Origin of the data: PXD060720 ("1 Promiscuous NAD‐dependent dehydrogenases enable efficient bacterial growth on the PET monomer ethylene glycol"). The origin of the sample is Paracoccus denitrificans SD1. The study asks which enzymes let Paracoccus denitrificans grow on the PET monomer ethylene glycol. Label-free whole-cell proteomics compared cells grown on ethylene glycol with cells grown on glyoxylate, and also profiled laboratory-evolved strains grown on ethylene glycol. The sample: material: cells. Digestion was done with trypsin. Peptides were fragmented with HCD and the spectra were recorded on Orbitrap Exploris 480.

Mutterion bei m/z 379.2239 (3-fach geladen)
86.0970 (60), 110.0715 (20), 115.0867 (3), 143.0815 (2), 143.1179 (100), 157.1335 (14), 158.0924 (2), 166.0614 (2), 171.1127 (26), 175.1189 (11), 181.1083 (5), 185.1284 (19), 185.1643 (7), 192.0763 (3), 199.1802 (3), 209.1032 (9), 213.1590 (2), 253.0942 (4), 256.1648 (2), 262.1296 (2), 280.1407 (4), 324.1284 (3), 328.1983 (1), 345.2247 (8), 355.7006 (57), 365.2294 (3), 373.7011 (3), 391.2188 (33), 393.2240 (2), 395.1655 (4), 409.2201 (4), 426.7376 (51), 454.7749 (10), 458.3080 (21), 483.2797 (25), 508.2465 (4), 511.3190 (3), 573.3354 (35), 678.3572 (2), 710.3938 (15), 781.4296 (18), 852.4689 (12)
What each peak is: 175.1189 is y1, 345.2247 is y3, 458.3080 is y4, 573.3354 is y5, 710.3938 is y6, 355.7006 is y6++, 781.4296 is y7, 391.2188 is y7++, 852.4689 is y8, 426.7376 is y8++, 483.2797 is y9++, 171.1127 is b2, 678.3572 is b7, 158.0924 is y1-NH3, 328.1983 is y3-NH3, 143.1179 is a2, 115.0867 is int. AA-CO, 143.0815 is int. AA, 157.1335 is int. IA-CO, 181.1083 is int. AH-CO, 185.1284 is int. IA, 185.1643 is int. VI-CO, 209.1032 is int. AH, 213.1590 is int. VI, 253.0942 is int. HD, 256.1648 is int. IAA, 280.1407 is int. AAH, 324.1284 is int. AHD, 393.2240 is int. IAAH, 395.1655 is int. AAHD, 86.0970 is imm L/I, 110.0715 is imm H
Candidates, best first:
1. AVIAAHDIGLR, probability 99%
Mods: none | Elemental formula: C50H86N16O14 | Calculated mass: 1134.6509 Da | Explained intensity: 94% | Bonds covered: 8 of 10 | Order not fixed by the main ion series: A1-V2, G9-L10